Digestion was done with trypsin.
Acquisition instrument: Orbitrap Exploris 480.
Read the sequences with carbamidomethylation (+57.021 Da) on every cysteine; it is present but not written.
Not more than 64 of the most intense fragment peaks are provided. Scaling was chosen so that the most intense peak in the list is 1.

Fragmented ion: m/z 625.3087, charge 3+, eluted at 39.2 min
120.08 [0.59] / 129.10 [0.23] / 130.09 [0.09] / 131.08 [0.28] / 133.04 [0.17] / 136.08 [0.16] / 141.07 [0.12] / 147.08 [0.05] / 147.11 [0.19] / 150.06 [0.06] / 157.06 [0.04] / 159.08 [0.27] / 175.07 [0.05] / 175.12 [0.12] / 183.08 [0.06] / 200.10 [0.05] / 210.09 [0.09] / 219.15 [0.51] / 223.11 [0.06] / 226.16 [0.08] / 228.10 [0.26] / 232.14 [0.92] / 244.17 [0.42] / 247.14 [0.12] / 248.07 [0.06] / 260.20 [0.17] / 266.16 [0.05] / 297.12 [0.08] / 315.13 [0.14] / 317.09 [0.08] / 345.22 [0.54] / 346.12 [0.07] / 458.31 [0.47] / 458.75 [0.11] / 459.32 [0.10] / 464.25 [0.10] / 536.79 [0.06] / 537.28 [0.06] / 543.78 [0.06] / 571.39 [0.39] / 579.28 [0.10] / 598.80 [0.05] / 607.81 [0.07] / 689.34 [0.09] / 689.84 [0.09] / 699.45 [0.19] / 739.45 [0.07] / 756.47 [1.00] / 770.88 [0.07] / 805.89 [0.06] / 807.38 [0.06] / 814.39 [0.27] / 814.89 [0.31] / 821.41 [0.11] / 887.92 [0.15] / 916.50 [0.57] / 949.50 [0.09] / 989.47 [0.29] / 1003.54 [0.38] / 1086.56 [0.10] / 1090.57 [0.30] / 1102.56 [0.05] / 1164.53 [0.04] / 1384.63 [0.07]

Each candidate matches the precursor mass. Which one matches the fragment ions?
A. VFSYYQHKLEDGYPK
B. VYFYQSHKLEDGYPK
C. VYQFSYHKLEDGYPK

A, that is, VFSYYQHKLEDGYPK. Matched b and y ions per candidate: 14 for A, 9 for B and 9 for C.

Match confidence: firm
Peak annotations: 120.08 -> imm F; 129.10 -> y1-H2O+; 130.09 -> y1-NH3+; 136.08 -> imm Y; 147.11 -> y1+; 219.15 -> a2+; 226.16 -> y2-H2O+; 244.17 -> y2+; 247.14 -> b2+; 464.25 -> y4+; 543.78 -> y9++; 579.28 -> y5+; 598.80 -> y10-H2O++; 607.81 -> y10++; 689.34 -> y11++; 689.84 -> y11++ 13C; 770.88 -> y12++; 814.39 -> y13++; 814.89 -> y13++ 13C; 821.41 -> y7+; 887.92 -> y14++; 949.50 -> y8+; 1086.56 -> y9+
Apparently also in the isolation window: GTSSCGQLLIGR [z=2] - 159.08 -> b2+; 175.12 -> y1+; 232.14 -> y2+; 345.22 -> y3+; 458.31 -> y4+; 571.39 -> y5+; 699.45 -> y6+; 756.47 -> y7+; 916.50 -> y8+; 1003.54 -> y9+; 1090.57 -> y10+